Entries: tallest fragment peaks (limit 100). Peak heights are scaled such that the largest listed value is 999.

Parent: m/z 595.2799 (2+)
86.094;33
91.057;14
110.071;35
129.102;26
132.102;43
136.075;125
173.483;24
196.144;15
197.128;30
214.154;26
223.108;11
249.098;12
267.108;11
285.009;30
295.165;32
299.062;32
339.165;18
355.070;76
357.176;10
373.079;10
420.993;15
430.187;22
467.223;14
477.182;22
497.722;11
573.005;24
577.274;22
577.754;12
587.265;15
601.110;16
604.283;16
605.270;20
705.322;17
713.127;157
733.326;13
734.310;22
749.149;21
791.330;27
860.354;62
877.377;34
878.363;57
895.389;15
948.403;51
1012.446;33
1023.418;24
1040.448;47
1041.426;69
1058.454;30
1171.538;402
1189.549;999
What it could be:
* QLDQHEGSYL - 0.99
Mods: none
Intensity explained: 60%
Cleavages seen: 5 of 9
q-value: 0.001
Species: Homo sapiens
Order not fixed by the main ion series: Q1-L2, H5-S8
Assigned peaks: y1 132.10, y2 295.17, y6 705.32, y8 948.40, b3 357.18, b8 895.39, b9 1058.45, b3-18 339.17, b4-18 467.22, b5-18 604.28, b5-17 605.27, b6-18 733.33, b6-17 734.31, b7-17 791.33, b8-18 877.38, b8-17 878.36, b9-18 1040.45, b9-17 1041.43, a2 214.15, prec 1189.55, L/I immonium 86.09, H immonium 110.07, Y immonium 136.08

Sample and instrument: The material is from Homo sapiens. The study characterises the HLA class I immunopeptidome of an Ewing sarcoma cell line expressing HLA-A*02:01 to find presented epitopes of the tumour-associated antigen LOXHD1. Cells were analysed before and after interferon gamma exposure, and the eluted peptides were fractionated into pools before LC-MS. Sample conditions: run type: fraction series; strain: SK-N-MC expressing HLA-A*02:01; material: cells; health: Ewing sarcoma; treatment: untreated; extract: HLA class I peptides (bb7.2 immunoprecipitation); fraction: 6. Digestion protocol: none (no protease). Measured on Orbitrap Fusion.